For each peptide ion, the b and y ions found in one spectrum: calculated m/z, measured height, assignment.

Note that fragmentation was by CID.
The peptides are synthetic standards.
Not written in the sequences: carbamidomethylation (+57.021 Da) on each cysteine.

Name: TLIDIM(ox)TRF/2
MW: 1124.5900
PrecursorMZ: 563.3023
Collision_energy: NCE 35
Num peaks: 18
166.086 3 y1
215.139 43 b2
322.187 5 y2
328.223 17 b3
342.181 3 y5(2+)
423.235 14 y3
443.250 14 b4
456.236 68 y7(2+)
480.763 95 b8(2+)
512.778 4 y8(2+)
556.334 3 b5
570.270 17 y4
683.354 17 y5
703.370 5 b6
798.381 73 y6
804.417 3 b7
911.466 100 y7
960.518 15 b8

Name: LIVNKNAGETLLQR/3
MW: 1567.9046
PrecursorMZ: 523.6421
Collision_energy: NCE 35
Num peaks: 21
227.175 12 b2
303.178 4 y2
315.700 2 y5(2+)
326.244 3 b3
341.716 1 b6(2+)
405.745 1 b8(2+)
416.262 19 y3
470.267 5 b9(2+)
501.272 3 y9(2+)
529.346 4 y4
568.382 9 b5
577.332 8 b11(2+)
622.341 9 y11(2+)
630.393 6 y5
633.874 3 b12(2+)
671.875 100 y12(2+)
697.904 3 b13(2+)
728.418 4 y13(2+)
759.436 1 y6
816.457 1 y7
939.526 1 b9

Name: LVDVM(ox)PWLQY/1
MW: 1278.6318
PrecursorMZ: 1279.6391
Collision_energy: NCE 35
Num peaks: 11
423.224 2 y3
574.291 6 b5
609.303 7 y4
671.343 1 b6
706.356 100 y5
853.391 26 y6
857.423 19 b7
952.460 10 y7
970.507 54 b8
1067.487 4 y8
1098.565 79 b9

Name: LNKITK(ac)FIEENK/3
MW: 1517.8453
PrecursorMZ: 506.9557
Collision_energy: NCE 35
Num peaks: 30
147.113 3 y1
178.618 1 b3(2+)
228.134 13 b2
235.160 1 b4(2+)
260.124 2 y4(2+)
261.156 17 y2
285.684 3 b5(2+)
316.666 34 y5(2+)
356.229 18 b3
370.737 35 b6(2+)
390.198 39 y3
444.271 45 b7(2+)
469.313 10 b4
475.253 30 y7(2+)
500.813 93 b8(2+)
519.241 100 y4
525.777 9 y8(2+)
565.334 12 b9(2+)
570.361 14 b5
582.319 8 y9(2+)
629.856 16 b10(2+)
632.325 77 y5
646.366 73 y10(2+)
686.877 7 b11(2+)
703.388 87 y11(2+)
740.466 23 b6
779.393 58 y6
887.535 28 b7
949.499 1 y7
1000.619 4 b8

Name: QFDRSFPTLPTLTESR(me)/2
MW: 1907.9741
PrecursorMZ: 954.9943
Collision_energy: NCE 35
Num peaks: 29
276.167 6 y2
405.209 2 y3
490.235 2 b8(2+)
506.257 2 y4
547.262 4 b4
564.817 4 y10(2+)
619.341 4 y5
634.294 5 b5
638.351 1 y11(2+)
645.828 1 b11(2+)
702.370 5 b12(2+)
752.893 6 b13(2+)
759.917 100 y13(2+)
781.363 12 b6
817.441 24 y7
860.931 9 b15(2+)
878.416 3 b7
890.965 13 y15(2+)
930.525 14 y8
979.463 4 b8
1031.573 3 y9
1092.547 19 b9
1128.626 43 y10
1275.694 11 y11
1290.648 2 b11
1362.726 18 y12
1403.732 5 b12
1633.854 27 y14
1720.854 6 b15

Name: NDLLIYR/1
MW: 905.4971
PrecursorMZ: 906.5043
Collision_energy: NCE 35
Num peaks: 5
343.161 8 b3
456.245 5 b4
564.350 1 y4
569.329 2 b5
677.434 100 y5

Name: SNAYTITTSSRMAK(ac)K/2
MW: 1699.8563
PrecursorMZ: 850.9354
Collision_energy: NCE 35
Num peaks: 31
273.119 7 b3
317.218 12 y2
388.255 4 y3
436.183 4 b4
475.758 2 y8(2+)
519.296 15 y4
526.282 2 y9(2+)
537.230 4 b5
582.824 3 y10(2+)
591.791 3 b11(2+)
633.348 20 y11(2+)
650.314 3 b6
657.311 4 b12(2+)
675.397 10 y5
692.830 3 b13(2+)
714.879 27 y12(2+)
750.398 26 y13(2+)
751.362 3 b7
762.429 23 y6
777.883 6 b14(2+)
807.419 5 y14(2+)
950.509 36 y8
1051.556 100 y9
1164.641 40 y10
1182.575 11 b11
1265.688 38 y11
1313.615 11 b12
1384.653 30 b13
1428.752 4 y12
1499.789 3 y13
1554.758 18 b14

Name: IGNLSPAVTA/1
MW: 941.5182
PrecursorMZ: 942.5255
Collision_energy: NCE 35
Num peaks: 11
398.240 2 b4
458.261 52 y5
485.272 5 b5
545.293 13 y6
582.325 3 b6
653.362 11 b7
658.377 3 y7
752.430 65 b8
772.420 5 y8
829.441 4 y9
853.478 100 b9

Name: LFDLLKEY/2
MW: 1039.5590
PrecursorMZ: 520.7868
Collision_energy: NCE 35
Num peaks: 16
182.081 22 y1
261.160 32 b2
276.655 2 y4(2+)
311.124 7 y2
376.187 23 b3
430.250 15 b7(2+)
439.219 34 y3
464.245 4 y7(2+)
489.271 20 b4
552.303 29 y4
602.355 21 b5
665.387 18 y5
730.450 9 b6
780.414 100 y6
859.492 25 b7
927.482 5 y7